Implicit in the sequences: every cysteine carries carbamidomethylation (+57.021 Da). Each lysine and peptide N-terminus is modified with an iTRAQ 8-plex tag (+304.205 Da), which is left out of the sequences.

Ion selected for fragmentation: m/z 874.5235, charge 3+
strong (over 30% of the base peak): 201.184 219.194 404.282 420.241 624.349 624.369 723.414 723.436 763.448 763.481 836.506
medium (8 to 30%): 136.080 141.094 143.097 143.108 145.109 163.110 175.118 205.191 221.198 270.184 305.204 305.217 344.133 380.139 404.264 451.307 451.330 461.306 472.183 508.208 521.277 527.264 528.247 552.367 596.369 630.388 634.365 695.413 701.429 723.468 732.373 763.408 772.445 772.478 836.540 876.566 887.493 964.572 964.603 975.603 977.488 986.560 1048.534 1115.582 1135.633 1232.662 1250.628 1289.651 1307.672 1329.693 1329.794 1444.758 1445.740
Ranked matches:
#1 VGYVIQGNNGVAGIVLPNTK, 99%
Precursor error: +12.4 ppm
Intensity explained: 31%
Bond coverage: 10 of 19
From protein: Cupin type-1 domain-containing protein (Ahy_A03g010686, A0A445DN63)
Species: Arachis hypogaea
Annotated peaks: b1 at 404.28; b2 at 461.31; y2 at 552.37; a3 at 596.37; b3 at 624.37; b4 at 723.44; y4 at 763.45; b5 at 836.51; b6 at 964.57; y6 at 975.60; b8 at 1135.63; b9-NH3 at 1232.66
Likely also present: DTLEVDAALIATGR (2+, m/z 875.01): y1 at 175.12; y6 at 630.39; y7 at 701.43; b4 at 763.41; y9 at 887.49; y10 at 986.56

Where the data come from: The material is from Arachis hypogaea. The sample: run type: fraction series; material: shell; extract: high-pH reversed-phase peptide fraction; itraq channels: mixed treatment conditions. The protease here was trypsin. Recorded on TripleTOF 5600.